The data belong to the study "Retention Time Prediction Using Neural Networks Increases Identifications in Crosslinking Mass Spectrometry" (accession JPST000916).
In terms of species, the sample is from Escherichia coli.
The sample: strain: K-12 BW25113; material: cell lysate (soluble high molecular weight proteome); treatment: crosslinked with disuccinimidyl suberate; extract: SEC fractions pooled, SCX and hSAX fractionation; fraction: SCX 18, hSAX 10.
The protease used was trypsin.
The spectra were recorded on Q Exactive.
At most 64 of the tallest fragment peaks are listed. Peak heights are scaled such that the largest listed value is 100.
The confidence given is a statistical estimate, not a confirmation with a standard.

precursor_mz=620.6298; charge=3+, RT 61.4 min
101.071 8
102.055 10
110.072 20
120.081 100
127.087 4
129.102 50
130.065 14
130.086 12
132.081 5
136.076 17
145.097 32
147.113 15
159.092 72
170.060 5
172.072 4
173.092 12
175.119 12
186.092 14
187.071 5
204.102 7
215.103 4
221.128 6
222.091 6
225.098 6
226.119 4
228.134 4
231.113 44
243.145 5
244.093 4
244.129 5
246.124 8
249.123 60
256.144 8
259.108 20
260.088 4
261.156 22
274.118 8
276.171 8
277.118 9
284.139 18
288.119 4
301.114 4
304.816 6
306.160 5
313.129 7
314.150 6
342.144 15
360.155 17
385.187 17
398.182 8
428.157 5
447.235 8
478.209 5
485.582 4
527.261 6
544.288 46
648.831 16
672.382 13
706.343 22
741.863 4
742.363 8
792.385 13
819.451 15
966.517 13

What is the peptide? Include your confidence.
1. EFTADGSWFFKPWNK, secure, 99%

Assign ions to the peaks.
120.08 → Imm-F
159.09 → Imm-W
249.12 → a2
129.10 → y1-H2O
544.29 → y4
145.10 → int(TA-CO)
261.16 → y2
706.34 → y11++
259.11 → b2-H2O
284.14 → int(PW)
360.16 → b3-H2O
648.83 → y10++
819.45 → y6
147.11 → y1
966.52 → y7
792.39 → y13++
672.38 → y5
130.09 → y1-NH3
173.09 → int(TA)
102.06 → a1
277.12 → b2
256.14 → int(PW-CO)
246.12 → int(SW-CO)
447.24 → y3
274.12 → int(SW)
398.18 → int(PWN)
276.17 → int(FK)
527.26 → y4-NH3
244.13 → y2-NH3
243.15 → y2-H2O
187.07 → int(AD)
478.21 → int(GSWF)
288.12 → int(TAD)
741.86 → y12++
260.09 → int(DGS)
244.09 → int(ADG)

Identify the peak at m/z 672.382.
Ion: y5. m/z: 672.382. Corresponds to the last 5 residues (KPWNK), charge 1+.